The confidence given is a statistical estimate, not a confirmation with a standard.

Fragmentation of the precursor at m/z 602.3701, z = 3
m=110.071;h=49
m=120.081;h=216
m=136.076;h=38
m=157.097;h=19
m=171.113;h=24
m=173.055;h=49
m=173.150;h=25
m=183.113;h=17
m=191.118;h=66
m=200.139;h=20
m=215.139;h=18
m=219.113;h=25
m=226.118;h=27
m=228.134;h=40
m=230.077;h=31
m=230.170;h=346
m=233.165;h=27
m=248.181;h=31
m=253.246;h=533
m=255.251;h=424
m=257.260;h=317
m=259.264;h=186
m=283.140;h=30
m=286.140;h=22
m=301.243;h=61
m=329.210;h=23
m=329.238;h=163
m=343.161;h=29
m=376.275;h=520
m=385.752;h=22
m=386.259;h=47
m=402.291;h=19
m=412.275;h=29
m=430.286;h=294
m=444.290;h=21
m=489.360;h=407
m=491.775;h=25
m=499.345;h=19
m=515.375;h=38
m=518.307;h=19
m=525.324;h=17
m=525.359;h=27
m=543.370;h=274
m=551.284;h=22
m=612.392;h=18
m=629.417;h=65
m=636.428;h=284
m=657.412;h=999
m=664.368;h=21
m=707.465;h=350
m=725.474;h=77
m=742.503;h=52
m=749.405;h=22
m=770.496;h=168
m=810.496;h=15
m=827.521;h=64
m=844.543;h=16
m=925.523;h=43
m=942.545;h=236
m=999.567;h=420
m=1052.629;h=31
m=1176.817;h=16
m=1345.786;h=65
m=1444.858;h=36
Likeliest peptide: [TMT6plex]-VTLNIGDGVAFLK[TMT6plex] - 0.99
PTMs: a TMT 6/10/11-plex tag on the N-terminus and a TMT 6/10/11-plex tag on K13
Calculated mass: 1804.0864 Da
Bond coverage: 12 of 12
Precursor neutral mass: 1804.088 Da
Order not fixed by the main ion series: none
Assigned peaks: 120.081 is imm. F | 157.097 is GV internal | 171.113 is IG internal | 173.055 is GD internal | 191.118 is AF-CO internal | 200.139 is LN-CO internal | 215.139 is TL internal | 219.113 is AF internal | 228.134 is LN internal | 230.077 is GDG internal | 230.170 is tag ion | 286.140 is IGD internal | 301.243 is a1 | 329.238 is b1 | 343.161 is IGDG internal | 376.275 is y1 | 402.291 is a2 | 412.275 is b2-H2O | 430.286 is b2 | 489.360 is y2 | 515.375 is a3 | 518.307 is y8²⁺ | 525.359 is b3-H2O | 543.370 is b3 | 629.417 is a4 | 636.428 is y3 | 657.412 is b4 | 707.465 is y4 | 742.503 is a5 | 770.496 is b5 | 810.496 is b6-NH3 | 827.521 is b6 | 925.523 is b7-NH3 | 942.545 is b7 | 999.567 is b8

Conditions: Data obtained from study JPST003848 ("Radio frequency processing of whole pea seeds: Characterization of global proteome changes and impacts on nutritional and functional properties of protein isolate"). The sample material stems from Lathyrus oleraceus subsp. oleraceus. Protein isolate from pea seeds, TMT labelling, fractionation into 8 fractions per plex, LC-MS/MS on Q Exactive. Conditions of this sample: material: seed protein isolate. The proteins had been digested by trypsin. Acquisition was done on Q Exactive.